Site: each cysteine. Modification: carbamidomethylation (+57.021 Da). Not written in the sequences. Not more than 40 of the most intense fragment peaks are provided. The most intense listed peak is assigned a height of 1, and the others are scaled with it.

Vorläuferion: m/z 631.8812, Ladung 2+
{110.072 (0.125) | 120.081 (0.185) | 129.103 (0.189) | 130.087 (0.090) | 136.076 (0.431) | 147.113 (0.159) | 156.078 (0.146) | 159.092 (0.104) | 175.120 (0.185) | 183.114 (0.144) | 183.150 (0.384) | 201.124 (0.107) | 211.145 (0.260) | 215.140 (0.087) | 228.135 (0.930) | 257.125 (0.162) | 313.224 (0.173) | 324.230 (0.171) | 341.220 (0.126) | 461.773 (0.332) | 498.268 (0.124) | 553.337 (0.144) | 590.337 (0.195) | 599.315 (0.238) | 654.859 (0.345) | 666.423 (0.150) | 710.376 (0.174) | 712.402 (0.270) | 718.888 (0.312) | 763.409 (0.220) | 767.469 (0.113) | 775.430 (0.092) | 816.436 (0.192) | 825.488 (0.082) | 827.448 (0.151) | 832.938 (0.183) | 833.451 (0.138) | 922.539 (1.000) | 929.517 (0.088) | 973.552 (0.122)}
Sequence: AGVLPLLTGAITH 99%
Mods: none
Calculated mass: 1261.7394 Da
Intensity explained: 54%
Bonds covered: 8 of 12
Protein match: Armadillo repeat-containing protein 6 (ARMC6, Q6NXE6)
Protein's organism: Homo sapiens
Neutral mass: 1261.748 Da
Order not fixed by the main ion series: A1-V3, G9-I11
Annotation: y1 at 156.078; y2 at 257.125; y5 at 498.268; y6 at 599.315; y7 at 712.402; y8 at 825.488; y9 at 922.539; y9++ at 461.773; b3 at 228.135; b4 at 341.220; a4 at 313.224; int. LP-CO at 183.150; int. LP at 211.145; int. LT at 215.140; int. LPL at 324.230; int. PLLTGA at 553.337; imm. H at 110.072

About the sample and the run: Sample: Homo sapiens. Dissociation method: HCD.